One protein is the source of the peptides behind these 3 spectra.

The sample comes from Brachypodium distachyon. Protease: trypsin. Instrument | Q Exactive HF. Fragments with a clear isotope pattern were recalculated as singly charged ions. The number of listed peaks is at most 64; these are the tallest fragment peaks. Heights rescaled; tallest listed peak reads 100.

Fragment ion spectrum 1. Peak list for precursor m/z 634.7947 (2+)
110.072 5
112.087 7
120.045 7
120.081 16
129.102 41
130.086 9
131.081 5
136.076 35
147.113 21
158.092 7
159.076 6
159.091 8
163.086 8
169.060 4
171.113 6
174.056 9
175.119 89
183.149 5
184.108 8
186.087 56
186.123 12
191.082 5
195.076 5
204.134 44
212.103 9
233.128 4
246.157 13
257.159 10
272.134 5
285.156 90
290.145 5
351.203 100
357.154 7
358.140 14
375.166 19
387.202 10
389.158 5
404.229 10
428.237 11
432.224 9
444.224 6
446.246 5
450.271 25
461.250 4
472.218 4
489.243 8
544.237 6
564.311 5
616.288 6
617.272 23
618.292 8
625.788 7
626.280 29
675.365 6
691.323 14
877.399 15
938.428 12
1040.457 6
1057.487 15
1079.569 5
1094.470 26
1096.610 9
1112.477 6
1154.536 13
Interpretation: NPYWFN(deam)RDR
ID confidence: 0.95
Labelled peaks: y1 = 175.119 | y2 = 290.145 | y3 = 446.246 | y7 = 1057.487 | y8 = 1154.536 | b2 = 212.103 | b3 = 375.166 | b8 = 1094.470 | y1-NH3 = 158.092 | y2-H2O = 272.134 | y3-H2O = 428.237 | y6-NH3 = 877.399 | y7-NH3 = 1040.457 | b2-NH3 = 195.076 | b3-H2O = 357.154 | b3-NH3 = 358.140 | a2 = 184.108 | parent-H2O++ = 625.788 | parent-NH3++ = 626.280 | immonium R-NH3 = 112.087 | immonium F = 120.081 | immonium Y = 136.076 | immonium W = 159.091

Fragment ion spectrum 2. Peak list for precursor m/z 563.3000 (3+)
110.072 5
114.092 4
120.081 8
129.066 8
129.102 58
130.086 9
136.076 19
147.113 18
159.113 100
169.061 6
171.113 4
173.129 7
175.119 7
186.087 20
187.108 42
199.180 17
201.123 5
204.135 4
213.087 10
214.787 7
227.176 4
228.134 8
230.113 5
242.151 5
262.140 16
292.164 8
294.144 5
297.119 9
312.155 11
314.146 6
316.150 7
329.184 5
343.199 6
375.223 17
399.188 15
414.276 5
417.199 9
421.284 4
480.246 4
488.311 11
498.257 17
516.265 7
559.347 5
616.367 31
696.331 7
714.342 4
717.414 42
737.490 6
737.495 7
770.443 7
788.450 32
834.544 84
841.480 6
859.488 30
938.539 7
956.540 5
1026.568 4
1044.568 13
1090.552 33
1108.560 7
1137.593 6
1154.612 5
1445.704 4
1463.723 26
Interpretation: SVETVQGQAATGALLDK
ID confidence: 0.99
Labelled peaks: y1 = 147.113 | y2 = 262.140 | y3 = 375.223 | y4 = 488.311 | y5 = 559.347 | y6 = 616.367 | y7 = 717.414 | y8 = 788.450 | y9 = 859.488 | y11 = 1044.568 | b2 = 187.108 | b3 = 316.150 | b4 = 417.199 | b5 = 516.265 | y1-H2O = 129.102 | y1-NH3 = 130.086 | y8-H2O = 770.443 | y9-H2O = 841.480 | y12-H2O = 1154.612 | b4-H2O = 399.188 | b5-H2O = 498.257 | a2 = 159.113 | int GA = 129.066 | int TV-CO = 173.129 | int QG = 186.087 | int LL-CO = 199.180 | int TV = 201.123 | int LL = 227.176 | int VQ = 228.134 | int ATG = 230.113 | int GAL = 242.151 | int QGQ = 314.146 | int TVQ = 329.184 | int TGAL = 343.199

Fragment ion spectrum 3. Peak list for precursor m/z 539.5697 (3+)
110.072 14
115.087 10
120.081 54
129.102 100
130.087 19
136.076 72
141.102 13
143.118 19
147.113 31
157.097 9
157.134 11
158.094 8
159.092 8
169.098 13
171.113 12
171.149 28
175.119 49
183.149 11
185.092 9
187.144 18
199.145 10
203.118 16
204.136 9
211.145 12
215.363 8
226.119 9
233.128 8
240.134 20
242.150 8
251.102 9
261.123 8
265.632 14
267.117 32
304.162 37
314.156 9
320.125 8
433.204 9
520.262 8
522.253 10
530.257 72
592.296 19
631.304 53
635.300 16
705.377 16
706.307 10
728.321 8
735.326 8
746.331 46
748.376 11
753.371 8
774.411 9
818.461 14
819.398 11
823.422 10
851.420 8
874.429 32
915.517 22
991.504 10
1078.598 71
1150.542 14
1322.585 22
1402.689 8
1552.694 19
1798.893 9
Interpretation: M(ox)FGDFQ(deam)KDTPEER
ID confidence: 0.95
Labelled peaks: y1 = 175.119 | y2 = 304.162 | y3 = 433.204 | y4 = 530.257 | y4++ = 265.632 | y5 = 631.304 | y6 = 746.331 | y7 = 874.429 | y9 = 1150.542 | y11 = 1322.585 | y12++ = 735.326 | y1-NH3 = 158.094 | y6-H2O = 728.321 | a2 = 267.117 | int FGD = 320.125 | immonium F = 120.081

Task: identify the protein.
transketolase (LOC100837200, I1H1V5).

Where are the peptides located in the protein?
SVETVQGQAATGALLDK (68-84), NPYWFNRDR (129-137), MFGDFQKDTPEER (469-481).

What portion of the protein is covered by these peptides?
covered=39; length=741 residues; coverage=5%